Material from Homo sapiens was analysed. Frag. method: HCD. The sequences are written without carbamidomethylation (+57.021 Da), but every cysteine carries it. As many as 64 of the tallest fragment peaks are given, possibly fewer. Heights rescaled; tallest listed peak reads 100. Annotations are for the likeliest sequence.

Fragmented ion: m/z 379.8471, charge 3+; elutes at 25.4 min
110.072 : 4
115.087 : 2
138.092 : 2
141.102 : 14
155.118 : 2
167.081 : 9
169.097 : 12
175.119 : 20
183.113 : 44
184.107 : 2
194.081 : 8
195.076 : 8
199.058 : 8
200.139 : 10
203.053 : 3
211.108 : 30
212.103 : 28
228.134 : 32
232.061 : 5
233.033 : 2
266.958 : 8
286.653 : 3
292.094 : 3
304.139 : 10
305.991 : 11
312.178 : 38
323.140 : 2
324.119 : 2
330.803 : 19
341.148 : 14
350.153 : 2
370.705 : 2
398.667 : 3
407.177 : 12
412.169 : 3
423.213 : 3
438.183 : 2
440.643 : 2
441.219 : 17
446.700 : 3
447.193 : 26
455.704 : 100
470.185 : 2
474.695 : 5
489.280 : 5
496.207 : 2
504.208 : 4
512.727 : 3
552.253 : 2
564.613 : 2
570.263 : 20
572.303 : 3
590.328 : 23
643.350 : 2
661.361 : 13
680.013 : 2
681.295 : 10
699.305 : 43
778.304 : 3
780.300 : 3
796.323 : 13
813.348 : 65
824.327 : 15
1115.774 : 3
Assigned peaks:
175.119	y1 +R
312.178	y2 +H
441.219	y3 +E
570.263	y4 +E
699.305	y5 +E
350.153	y5(2+)
813.348	y6 +N
407.177	y6(2+)
455.704	y7(2+) +P
304.139	y7(3+)
512.727	y8(2+) +N
228.134	b2 +LN
423.213	y3-H2O
552.253	y4-H2O
681.295	y5-H2O
341.148	y5-H2O(2+)
796.323	y6-NH3
398.667	y6-NH3(2+)
446.700	y7-H2O(2+)
447.193	y7-NH3(2+)
504.208	y8-NH3(2+)
211.108	b2-NH3
200.139	a2
184.107	internal NP-CO
212.103	internal NP
470.185	internal PNEE
110.072	immonium H
Proposed peptide: LNPNEEEHR (99%)
Modifications: none | Chemical formula: C46H72N16O18 | Calculated monoisotopic mass: 1136.5210 Da | Backbone bonds with an ion: 8 of 8 | Protein: Platelet glycoprotein 4 (CD36, P16671) | Location: 360-368 | Observed mass: 1136.519 Da | Order not shown by the fragments: none